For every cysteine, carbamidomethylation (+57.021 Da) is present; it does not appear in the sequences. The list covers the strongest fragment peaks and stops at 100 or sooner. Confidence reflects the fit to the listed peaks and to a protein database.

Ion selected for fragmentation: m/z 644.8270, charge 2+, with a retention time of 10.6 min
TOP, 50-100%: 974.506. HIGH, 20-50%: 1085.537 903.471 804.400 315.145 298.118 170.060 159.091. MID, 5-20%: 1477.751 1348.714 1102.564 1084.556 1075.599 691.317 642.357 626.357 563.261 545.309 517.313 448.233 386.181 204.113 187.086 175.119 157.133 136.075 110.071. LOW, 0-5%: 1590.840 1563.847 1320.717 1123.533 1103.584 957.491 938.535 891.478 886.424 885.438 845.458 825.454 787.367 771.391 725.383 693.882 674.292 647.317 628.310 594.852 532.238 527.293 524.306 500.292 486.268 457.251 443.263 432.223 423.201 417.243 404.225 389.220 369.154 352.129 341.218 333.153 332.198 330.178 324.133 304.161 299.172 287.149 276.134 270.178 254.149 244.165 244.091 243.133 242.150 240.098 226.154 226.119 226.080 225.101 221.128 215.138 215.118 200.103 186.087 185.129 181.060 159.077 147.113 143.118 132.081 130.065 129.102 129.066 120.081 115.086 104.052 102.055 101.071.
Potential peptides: {"WQAVLQDCIR": "99%"}
Modifications: only the fixed ones | Elemental formula: C56H89N17O16S | Monoisotopic mass: 1287.6394 Da | Matched intensity: 59% | Backbone bonds with an ion: 8 of 9 | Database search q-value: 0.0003 | Neutral mass: 1287.639 Da
Fragment assignments: 101.071 [imm. Q], 159.091 [imm. W], 175.119 [y1], 200.103 [int. QA], 242.150 [int. LQ], 244.091 [int. QD], 287.149 [a2], 298.118 [b2-NH3], 299.172 [int. QAV], 315.145 [b2], 341.218 [int. VLQ], 369.154 [b3-NH3], 386.181 [b3], 448.233 [y3], 563.261 [y4], 674.292 [y5-NH3], 691.317 [y5], 787.367 [y6-NH3], 804.400 [y6], 903.471 [y7], 974.506 [y8], 1084.556 [y9-H2O], 1085.537 [y9-NH3], 1102.564 [y9]

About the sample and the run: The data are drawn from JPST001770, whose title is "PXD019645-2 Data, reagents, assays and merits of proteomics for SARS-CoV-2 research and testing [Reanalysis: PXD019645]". The protease here was trypsin. Instrument | Orbitrap Fusion Lumos.